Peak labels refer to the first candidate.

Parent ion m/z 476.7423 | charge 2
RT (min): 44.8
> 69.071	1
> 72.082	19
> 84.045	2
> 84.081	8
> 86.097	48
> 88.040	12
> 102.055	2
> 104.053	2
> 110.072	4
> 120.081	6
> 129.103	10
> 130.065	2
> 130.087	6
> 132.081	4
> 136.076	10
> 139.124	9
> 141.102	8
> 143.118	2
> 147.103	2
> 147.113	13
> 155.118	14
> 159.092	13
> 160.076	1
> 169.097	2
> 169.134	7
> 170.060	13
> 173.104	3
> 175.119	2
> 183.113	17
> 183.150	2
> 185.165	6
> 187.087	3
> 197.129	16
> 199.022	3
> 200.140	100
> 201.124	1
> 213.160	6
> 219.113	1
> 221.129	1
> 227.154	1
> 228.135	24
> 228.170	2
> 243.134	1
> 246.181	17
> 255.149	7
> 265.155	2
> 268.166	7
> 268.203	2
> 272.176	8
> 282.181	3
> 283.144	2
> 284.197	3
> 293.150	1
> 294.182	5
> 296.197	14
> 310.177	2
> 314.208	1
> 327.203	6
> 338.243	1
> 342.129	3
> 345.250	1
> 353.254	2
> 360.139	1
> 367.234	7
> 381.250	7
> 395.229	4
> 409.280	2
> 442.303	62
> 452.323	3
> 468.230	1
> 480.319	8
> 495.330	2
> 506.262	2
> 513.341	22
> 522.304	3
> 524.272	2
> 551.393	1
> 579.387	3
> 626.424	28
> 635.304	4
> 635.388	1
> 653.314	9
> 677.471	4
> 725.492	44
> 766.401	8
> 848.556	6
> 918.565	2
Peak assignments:
y1: 147.113
y2: 294.182
y3: 395.229
y4: 524.272
y5: 653.314
y6: 766.401
y1-18: 129.103
y1-17: 130.087
y4-18: 506.262
y5-18: 635.304
a2: 272.176
p-17^2: 468.230
immonium E-18: 84.045
immonium K-17: 84.081
immonium L/I: 86.097
immonium E: 102.055
immonium F: 120.081
immonium W: 159.092
Leading candidate: WIEETFK
Confidence: 0.99
Mods: none; Formula: C46H65N9O13; Mass error: -0.1 ppm; Explained intensity: 21%; Backbone bonds with an ion: 6 of 6; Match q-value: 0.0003; Observed mass: 951.470 Da
Probable second peptide in the scan: NIVLAPVVK [z=2] - b2 228.135, y2 246.181, b3 327.203, y3 345.250, y4 442.303, y5 513.341, y6 626.424, y7 725.492

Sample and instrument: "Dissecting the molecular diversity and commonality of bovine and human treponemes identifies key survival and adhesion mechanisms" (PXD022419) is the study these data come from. Sample details: organism: Treponema phagedenis; material: cell pellet. Proteins were digested with trypsin. Recorded on Q Exactive.